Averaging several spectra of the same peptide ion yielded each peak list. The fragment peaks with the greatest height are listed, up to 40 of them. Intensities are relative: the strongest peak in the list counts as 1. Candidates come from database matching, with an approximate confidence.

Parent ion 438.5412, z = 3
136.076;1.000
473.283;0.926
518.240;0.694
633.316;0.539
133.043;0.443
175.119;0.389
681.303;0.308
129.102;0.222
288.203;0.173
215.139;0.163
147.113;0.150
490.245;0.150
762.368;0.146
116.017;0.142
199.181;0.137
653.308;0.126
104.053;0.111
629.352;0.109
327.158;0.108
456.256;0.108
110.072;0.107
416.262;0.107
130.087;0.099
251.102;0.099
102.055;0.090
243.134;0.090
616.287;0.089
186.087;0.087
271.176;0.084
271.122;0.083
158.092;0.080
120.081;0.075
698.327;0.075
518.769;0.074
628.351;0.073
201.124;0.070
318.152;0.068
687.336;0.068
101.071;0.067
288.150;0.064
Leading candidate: MRTEYC[Carbamidomethyl]GQLR [very high, 99%]
Mods: carbamidomethylation on C6
Theoretical neutral mass: 1312.6016 Da
Backbone bonds with an ion: 7 of 9
Organism: Escherichia coli
Residues whose order the peaks leave open: M1-R2, T3-E4
Labelled peaks: 101.071 [Imm-Q], 102.055 [Imm-E], 104.053 [Imm-M], 133.043 [Imm-C(cam)], 136.076 [Imm-Y], 158.092 [y(1)-NH3], 175.119 [y(1)], 186.087 [int. GQ], 271.122 [b(2)-NH3], 271.176 [y(2)-NH3], 288.150 [b(2)], 288.203 [y(2)], 416.262 [y(3)], 456.256 [y(4)-NH3], 473.283 [y(4)], 490.245 [a(4)], 518.240 [b(4)], 616.287 [y(5)-NH3], 633.316 [y(5)], 653.308 [a(5)], 681.303 [b(5)]

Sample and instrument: Sample source (organism): Escherichia coli. MS/MS fragmentation: HCD.